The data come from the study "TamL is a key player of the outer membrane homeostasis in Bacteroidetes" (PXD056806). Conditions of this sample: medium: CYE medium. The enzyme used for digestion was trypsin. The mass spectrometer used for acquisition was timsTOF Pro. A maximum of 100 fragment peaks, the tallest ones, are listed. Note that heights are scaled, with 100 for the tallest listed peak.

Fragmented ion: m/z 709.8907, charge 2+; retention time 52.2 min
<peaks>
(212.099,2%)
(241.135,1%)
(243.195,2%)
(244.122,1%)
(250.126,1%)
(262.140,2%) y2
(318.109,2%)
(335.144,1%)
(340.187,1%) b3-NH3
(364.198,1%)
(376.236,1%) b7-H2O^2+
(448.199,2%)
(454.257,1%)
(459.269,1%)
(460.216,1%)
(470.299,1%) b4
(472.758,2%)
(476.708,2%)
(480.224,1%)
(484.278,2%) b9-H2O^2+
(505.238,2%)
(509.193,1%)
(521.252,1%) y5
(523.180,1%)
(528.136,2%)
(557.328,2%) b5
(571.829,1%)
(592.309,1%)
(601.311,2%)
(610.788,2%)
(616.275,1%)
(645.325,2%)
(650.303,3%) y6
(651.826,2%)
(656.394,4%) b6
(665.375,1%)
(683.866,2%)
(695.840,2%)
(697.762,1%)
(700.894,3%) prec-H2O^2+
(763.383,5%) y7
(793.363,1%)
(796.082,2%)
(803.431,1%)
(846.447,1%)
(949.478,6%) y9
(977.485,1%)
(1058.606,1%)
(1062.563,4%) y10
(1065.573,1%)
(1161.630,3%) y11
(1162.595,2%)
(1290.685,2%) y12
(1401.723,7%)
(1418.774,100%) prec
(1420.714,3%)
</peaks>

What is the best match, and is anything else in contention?
KEVLSVLESATDK - 0.99

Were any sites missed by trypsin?
Cleavage was missed after K1, for a total of 1.